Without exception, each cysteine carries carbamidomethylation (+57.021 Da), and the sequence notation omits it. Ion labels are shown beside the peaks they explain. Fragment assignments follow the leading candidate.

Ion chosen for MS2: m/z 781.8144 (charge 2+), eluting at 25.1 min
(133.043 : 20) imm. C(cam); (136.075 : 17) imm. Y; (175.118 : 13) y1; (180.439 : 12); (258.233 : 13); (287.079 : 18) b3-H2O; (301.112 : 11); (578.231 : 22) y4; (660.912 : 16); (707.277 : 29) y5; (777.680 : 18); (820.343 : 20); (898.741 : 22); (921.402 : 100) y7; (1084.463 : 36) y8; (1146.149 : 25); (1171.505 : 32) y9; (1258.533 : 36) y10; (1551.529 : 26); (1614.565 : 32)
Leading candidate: GSCSSYTIEDQCR
Reliability: 99%
Lower-ranked matches: none
Mods: only the fixed ones
Molecular formula: C60H95N19O26S2
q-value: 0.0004
Precursor neutral mass: 1561.614 Da
Order not shown by the fragments: G1-C3, T7-I8, D10-C12

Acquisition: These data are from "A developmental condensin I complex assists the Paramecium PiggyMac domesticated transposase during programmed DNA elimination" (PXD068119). The sample comes from Paramecium tetraurelia. Proximity-labelled proteins separated in gel; plugs destained, reduced (DTT), alkylated (IAA), trypsin digested, ZipTip desalted; nano-LC C18 98-min gradient on Q Exactive Plus, positive mode, Top20 HCD DDA. Protease for the digest: trypsin.